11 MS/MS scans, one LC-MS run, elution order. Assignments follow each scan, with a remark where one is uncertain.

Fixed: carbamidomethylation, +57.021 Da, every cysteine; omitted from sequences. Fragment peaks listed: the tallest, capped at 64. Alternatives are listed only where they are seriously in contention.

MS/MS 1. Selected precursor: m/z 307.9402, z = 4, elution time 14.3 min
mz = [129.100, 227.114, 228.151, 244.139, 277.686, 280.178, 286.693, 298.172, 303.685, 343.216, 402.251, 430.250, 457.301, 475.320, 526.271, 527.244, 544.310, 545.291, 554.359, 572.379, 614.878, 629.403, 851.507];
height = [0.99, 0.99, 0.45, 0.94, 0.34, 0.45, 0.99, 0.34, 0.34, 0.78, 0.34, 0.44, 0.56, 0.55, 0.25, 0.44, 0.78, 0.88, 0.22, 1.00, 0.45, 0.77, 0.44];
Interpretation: SRVSNLPTVKK, strong
Modifications: none | Calculated monoisotopic mass: 1227.7299 Da | Share of listed intensity explained: 50% | From protein: Glutathione S-transferase A3 (Gsta3, P30115)
Matched peaks: 475.320 (y4), 572.379 (y5), 286.693 (y5^2), 244.139 (b2), 343.216 (b3), 554.359 (y5-H2O), 277.686 (y5-H2O^2), 227.114 (b2-NH3), 526.271 (b5-H2O), 303.685 (p-NH3^4), 614.878 (p^2)

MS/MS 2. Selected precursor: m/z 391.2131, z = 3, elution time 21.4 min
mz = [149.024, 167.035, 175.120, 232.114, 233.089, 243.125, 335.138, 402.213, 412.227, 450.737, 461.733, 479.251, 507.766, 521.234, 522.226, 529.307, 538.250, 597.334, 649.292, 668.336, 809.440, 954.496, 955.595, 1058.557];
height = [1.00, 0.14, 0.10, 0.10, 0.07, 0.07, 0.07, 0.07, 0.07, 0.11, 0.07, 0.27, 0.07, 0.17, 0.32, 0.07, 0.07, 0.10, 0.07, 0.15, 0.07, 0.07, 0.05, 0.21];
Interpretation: LTGPGKWEGAR, strong
Modifications: none | Calculated monoisotopic mass: 1170.6146 Da | Share of listed intensity explained: 16% | From protein: Flavin-containing monooxygenase 1 (Fmo1, P50285)
Matched peaks: 175.120 (y1), 402.213 (y7^2), 450.737 (y8^2), 479.251 (y9^2)

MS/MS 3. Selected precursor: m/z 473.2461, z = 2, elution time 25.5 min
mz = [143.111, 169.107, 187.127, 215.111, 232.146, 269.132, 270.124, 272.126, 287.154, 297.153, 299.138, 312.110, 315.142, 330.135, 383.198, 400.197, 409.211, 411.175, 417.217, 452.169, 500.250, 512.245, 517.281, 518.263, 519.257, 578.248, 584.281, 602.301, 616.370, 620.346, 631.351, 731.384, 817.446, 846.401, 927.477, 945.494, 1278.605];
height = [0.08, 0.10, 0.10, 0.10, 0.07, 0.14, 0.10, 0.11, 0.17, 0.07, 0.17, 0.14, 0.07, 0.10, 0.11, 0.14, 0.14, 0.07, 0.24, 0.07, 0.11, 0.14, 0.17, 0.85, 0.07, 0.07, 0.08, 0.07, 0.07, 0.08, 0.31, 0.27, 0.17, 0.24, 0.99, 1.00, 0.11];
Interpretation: QWLTGQGR, moderate
Matched peaks: 417.217 (y4), 518.263 (y5), 631.351 (y6), 817.446 (y7), 409.211 (y7^2), 315.142 (b2), 215.111 (y2-NH3), 400.197 (y4-NH3), 500.250 (y5-H2O), 512.245 (b4-NH3), 287.154 (a2)

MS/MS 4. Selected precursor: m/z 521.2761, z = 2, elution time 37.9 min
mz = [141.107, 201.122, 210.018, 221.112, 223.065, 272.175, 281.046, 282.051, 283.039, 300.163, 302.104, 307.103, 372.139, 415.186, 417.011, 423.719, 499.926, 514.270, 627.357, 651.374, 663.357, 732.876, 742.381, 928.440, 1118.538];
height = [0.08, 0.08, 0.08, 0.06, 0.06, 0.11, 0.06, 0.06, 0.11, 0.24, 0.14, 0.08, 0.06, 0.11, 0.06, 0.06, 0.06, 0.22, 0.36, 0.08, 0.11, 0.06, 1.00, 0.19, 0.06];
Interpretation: IWDIGGQPR, strong
Modifications: none | Calculated monoisotopic mass: 1040.5403 Da | Share of listed intensity explained: 47%
Matched peaks: 272.175 (y2), 514.270 (y5), 627.357 (y6), 742.381 (y7)

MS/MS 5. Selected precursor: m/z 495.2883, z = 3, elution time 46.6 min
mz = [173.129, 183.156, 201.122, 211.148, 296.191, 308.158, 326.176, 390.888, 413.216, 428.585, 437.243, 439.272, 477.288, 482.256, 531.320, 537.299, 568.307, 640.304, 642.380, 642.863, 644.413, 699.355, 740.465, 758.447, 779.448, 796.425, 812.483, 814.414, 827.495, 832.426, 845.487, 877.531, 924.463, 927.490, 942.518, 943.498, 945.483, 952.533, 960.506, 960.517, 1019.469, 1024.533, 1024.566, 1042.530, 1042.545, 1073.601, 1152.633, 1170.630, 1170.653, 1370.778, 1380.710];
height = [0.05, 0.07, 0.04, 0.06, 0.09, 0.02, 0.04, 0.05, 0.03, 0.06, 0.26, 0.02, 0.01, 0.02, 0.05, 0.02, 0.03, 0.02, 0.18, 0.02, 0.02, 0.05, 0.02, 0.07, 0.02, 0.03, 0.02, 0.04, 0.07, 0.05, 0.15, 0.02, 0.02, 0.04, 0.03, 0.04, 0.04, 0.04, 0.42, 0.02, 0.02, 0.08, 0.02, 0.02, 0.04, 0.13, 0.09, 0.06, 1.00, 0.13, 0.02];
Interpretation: ISIPLDSNLRLDK, very strong
Modifications: none | Calculated monoisotopic mass: 1482.8406 Da | Share of listed intensity explained: 66%
Matched peaks: 531.320 (y4), 644.413 (y5), 758.447 (y6), 845.487 (y7), 960.506 (y8), 1073.601 (y9), 537.299 (y9^2), 1170.653 (y10), 390.888 (y10^3), 642.380 (y11^2), 428.585 (y11^3), 1370.778 (y12), 201.122 (b2), 942.518 (y8-H2O), 943.498 (y8-NH3), 1152.633 (y10-H2O), 296.191 (b3-H2O), 173.129 (a2)

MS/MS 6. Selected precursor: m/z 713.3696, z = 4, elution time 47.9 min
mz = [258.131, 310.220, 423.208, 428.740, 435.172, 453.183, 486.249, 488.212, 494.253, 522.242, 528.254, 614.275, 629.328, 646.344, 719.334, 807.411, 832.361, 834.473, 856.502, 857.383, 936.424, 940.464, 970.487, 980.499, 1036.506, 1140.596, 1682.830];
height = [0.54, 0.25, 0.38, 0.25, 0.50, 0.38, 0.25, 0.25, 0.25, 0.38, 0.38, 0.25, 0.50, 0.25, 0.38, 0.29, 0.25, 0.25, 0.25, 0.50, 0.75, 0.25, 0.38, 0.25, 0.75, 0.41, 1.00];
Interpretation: EGHEVVGVFTIPDKDGKADPLGLEAEK, weak
Matched peaks: 646.344 (y6), 428.740 (y8^2), 486.249 (y9^2), 1682.830 (y16), 528.254 (b10^2), 940.464 (b18^2)

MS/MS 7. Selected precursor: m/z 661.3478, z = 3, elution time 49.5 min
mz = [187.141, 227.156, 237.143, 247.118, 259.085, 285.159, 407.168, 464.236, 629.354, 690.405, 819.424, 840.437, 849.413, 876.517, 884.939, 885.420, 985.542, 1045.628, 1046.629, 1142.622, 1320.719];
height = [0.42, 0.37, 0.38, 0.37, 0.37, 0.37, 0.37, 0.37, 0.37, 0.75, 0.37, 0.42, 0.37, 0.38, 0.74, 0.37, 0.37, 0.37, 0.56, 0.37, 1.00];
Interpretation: none found

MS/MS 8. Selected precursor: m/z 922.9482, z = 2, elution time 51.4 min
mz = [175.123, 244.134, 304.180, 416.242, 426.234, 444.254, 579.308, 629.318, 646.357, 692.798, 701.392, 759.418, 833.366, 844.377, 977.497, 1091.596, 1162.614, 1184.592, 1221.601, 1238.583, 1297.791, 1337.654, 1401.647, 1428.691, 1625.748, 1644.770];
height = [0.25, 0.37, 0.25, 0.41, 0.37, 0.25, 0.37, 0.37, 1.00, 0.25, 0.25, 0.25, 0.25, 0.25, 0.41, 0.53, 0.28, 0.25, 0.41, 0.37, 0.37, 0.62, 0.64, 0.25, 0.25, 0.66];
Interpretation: SLSGVYM(+15.99)NSMLTQIER, moderate; SLSGVYMNSM(+15.99)LTQIER, very weak
From protein: Solute carrier organic anion transporter family member 1A1 (Slco1a1, Q9QXZ6)
Matched peaks (first sequence): 646.357 (y5), 977.497 (y8), 1238.583 (y10), 1401.647 (y11), 1644.770 (y14), 444.254 (b5), 629.318 (y5-NH3), 1337.654 (y11-CH4SO), 426.234 (b5-H2O)

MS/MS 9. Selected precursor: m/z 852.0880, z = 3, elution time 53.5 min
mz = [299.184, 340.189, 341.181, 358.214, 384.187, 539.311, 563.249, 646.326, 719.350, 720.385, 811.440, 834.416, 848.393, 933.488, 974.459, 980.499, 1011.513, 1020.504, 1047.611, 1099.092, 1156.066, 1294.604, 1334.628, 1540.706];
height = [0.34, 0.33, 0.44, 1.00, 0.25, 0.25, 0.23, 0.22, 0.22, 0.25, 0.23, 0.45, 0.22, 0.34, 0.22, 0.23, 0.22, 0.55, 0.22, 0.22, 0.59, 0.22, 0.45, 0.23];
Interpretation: DKGTMLGKIEFEGQSVDFVDPNK, strong
Modifications: none | Calculated monoisotopic mass: 2553.2421 Da | Share of listed intensity explained: 47% | From protein: Carbamoyl-phosphate synthase [ammonia], mitochondrial (Cps1, Q8C196)
Matched peaks: 358.214 (y3), 1020.504 (y9), 1334.628 (y12), 1011.513 (y18^2), 1156.066 (y21^2), 646.326 (b6), 341.181 (y3-NH3), 384.187 (b4-H2O)

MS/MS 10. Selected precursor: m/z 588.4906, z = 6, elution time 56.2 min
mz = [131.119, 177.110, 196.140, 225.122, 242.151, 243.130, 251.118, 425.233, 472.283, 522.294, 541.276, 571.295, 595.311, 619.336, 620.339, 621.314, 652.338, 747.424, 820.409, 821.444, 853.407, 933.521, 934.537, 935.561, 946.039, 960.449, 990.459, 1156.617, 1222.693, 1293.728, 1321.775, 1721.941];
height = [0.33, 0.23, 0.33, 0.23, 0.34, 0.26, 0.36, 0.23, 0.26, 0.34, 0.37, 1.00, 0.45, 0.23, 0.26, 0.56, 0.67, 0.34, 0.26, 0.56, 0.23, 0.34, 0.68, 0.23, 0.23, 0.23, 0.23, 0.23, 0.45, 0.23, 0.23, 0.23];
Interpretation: KKRPIHLSFDVDGLDPAFTPATGTPVLGGLSYR, weak
Matched peaks: 595.311 (y5), 652.338 (y6), 1222.693 (b10), 1321.775 (b11), 747.424 (b13^2), 1721.941 (b15)

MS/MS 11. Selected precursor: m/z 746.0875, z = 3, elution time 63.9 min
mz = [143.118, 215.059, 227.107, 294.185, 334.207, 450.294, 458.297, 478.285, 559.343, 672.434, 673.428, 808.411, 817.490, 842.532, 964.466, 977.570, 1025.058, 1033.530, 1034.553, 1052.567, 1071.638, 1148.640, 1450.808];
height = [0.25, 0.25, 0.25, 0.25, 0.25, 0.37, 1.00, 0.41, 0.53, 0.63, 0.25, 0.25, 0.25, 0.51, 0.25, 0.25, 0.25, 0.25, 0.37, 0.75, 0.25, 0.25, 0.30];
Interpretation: unassigned

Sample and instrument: Derived from Mus musculus. Sample conditions: material: liver. The digesting enzyme was trypsin. The instrument in this experiment was TripleTOF 5600.